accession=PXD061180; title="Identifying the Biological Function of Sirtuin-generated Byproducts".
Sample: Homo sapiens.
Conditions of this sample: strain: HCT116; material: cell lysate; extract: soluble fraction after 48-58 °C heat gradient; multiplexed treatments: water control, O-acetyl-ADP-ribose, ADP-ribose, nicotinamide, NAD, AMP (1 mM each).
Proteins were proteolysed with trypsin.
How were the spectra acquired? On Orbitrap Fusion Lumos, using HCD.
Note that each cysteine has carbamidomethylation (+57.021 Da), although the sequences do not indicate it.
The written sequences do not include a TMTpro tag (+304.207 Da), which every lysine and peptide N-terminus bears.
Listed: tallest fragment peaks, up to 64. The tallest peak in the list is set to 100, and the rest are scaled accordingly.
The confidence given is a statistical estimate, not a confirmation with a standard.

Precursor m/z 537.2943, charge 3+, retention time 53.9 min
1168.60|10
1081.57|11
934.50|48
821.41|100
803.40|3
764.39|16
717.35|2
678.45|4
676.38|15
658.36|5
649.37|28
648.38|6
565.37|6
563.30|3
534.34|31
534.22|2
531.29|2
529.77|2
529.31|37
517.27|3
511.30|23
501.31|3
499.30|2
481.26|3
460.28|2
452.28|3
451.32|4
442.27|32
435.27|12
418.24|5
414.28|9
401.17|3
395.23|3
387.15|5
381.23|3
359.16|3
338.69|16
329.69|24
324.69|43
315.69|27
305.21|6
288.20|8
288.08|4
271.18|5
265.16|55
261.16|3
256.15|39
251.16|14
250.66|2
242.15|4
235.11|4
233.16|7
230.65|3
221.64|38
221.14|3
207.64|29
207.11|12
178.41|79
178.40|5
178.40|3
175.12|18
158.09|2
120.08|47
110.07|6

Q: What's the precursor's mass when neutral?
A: The m/z less the proton mass (1.00728), all multiplied by 3, is 1608.861 Da.

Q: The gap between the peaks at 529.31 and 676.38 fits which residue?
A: Peak-to-peak difference 147.07; matches phenylalanine (F), residue mass 147.07.

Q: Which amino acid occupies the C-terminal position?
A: Arginine, R.

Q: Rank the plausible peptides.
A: HSFLGDDVFLR (99%)

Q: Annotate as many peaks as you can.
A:
ion	m/z
y7	821.41
b2(2+)	265.16
y8	934.50
Imm-F	120.08
b2-H2O(2+)	256.15
b1(2+)	221.64
b2	529.31
b1	442.27
y4	534.34
y5	649.37
b3-H2O(2+)	329.69
b2-H2O	511.30
y1	175.12
b3(2+)	338.69
y6	764.39
b3	676.38
y3	435.27
internal SF-CO	207.11
y9	1081.57
y10	1168.60
a1	414.28
y2	288.20
internal FL-CO	233.16
a3	648.38
intact tag	305.21
Imm-H	110.07
b3-H2O	658.36
y2-NH3	271.18
y3-NH3	418.24
internal GDDV	387.15
internal SF	235.11
internal GDD	288.08
internal FL	261.16
a2	501.31
b6(2+)	481.26
b4(2+)	395.23
internal LGDD	401.17
y7-H2O	803.40
precursor-H2O(3+)	531.29
b7-H2O(2+)	529.77
y1-NH3	158.09

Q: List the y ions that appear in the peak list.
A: y1, y2, y3, y4, y5, y6, y7, y8, y9 and y10.

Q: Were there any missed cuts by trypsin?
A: It has none.

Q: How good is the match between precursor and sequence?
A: A theoretical m/z of 537.2934 puts the error at +1.6 ppm.